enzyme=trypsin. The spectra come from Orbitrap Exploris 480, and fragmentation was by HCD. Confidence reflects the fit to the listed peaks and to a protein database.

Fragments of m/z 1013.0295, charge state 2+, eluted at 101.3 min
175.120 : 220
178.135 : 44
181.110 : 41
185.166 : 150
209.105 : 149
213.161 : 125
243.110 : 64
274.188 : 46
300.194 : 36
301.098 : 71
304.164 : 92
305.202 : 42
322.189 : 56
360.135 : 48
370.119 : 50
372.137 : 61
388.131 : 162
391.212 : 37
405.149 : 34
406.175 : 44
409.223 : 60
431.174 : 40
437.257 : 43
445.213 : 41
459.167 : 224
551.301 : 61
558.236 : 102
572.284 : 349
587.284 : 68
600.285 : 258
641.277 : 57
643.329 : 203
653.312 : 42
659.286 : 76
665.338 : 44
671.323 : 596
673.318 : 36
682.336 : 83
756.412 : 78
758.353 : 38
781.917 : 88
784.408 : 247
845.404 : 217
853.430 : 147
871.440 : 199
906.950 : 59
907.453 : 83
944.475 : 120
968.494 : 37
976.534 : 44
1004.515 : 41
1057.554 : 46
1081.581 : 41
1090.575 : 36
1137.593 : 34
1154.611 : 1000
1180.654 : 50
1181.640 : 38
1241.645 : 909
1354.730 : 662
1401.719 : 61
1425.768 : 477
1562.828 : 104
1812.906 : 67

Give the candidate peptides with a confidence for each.
IVSM(+31.99)HALSPIVYMNYVR
Confidence: 0.90
Close rivals: none

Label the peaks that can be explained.
y1+ (175.120), int(HA-CO) (181.110), a2+ (185.166), int(HA) (209.105), b2+ (213.161), y2+ (274.188), b3+ (300.194), int(M(+31.99)H) (301.098), int(HAL) (322.189), int(SM(+31.99)H-H2O) (370.119), int(M(+31.99)HA) (372.137), int(SM(+31.99)H) (388.131), int(HALS) (409.223), y3+ (437.257), b4-H2O+ (445.213), int(SM(+31.99)HA) (459.167), y4+ (551.301), b5+ (600.285), a6+ (643.329), b6-H2O+ (653.312), b6+ (671.323), y5+ (682.336), a7+ (756.412), y13++ (781.917), b7+ (784.408), y6+ (845.404), b8-H2O+ (853.430), b8+ (871.440), y15++ (906.950), y15++ 13C (907.453), y7+ (944.475), b9+ (968.494), prec-NH3++ (1004.515), y8+ (1057.554), b10+ (1081.581), y9-NH3+ (1137.593), y9+ (1154.611), b11+ (1180.654), y10+ (1241.645), y11+ (1354.730), y12+ (1425.768), y13+ (1562.828), y15+ (1812.906)

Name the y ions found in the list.
y1, y2, y3, y4, y5, y6, y7, y8, y9, y10, y11, y12, y13 and y15.